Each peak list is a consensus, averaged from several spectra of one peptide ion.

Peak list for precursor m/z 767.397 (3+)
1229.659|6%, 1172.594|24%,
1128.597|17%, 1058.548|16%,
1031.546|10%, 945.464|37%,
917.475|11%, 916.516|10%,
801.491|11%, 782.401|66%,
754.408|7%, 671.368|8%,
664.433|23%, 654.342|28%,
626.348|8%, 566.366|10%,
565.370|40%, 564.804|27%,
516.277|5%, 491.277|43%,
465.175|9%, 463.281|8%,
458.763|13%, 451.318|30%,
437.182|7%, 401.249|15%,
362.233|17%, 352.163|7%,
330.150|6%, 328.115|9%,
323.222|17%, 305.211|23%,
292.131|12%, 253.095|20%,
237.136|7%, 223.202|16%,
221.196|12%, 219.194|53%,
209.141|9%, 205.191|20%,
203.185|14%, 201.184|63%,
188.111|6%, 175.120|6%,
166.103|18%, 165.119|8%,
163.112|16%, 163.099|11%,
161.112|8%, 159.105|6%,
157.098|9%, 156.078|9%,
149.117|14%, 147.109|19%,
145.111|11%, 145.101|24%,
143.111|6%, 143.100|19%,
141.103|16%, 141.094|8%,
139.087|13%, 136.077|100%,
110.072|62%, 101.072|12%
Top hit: [iTRAQ8plex]-GEYQYLNPN[Deamidated]DHVNK[iTRAQ8plex] (near certain, 99%)
Mods: an iTRAQ 8-plex tag on the N-terminus, deamidation on N9 and an iTRAQ 8-plex tag on K14
Formula: C88[13C]14H154N26[15N]2O32
Calculated monoisotopic mass: 2299.1694 Da
Matched intensity: 58%
Protein: Aspartate ammonia-lyase (aspA, P0AC38)
Peak labels:
* 136.08 = immonium Y
* 782.40 = b4
* 110.07 = immonium H
* 491.28 = b2
* 945.46 = b5
* 451.32 = y1
* 654.34 = b3
* 564.80 = y7 2+
* 1172.59 = b7
* 305.21 = cleaved tag
* 664.43 = y3
* 253.10 = int(DH)
* 1128.60 = y7
* 362.23 = b1
* 1058.55 = b6
* 401.25 = y4 2+
* 458.76 = y5 2+
* 101.07 = immonium Q
* 292.13 = int(YQ)
* 917.48 = a5
* 801.49 = y4
* 916.52 = y5
* 1031.55 = y6
* 209.14 = int(HV-CO)
* 328.12 = int(PN[Deamidated]D)
* 465.18 = int(PN[Deamidated]DH)
* 463.28 = a2
* 626.35 = a3
* 237.14 = int(HV)
* 754.41 = a4
* 352.16 = int(DHV)
* 516.28 = y6 2+

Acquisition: Source organism: Escherichia coli. Frag. method: HCD.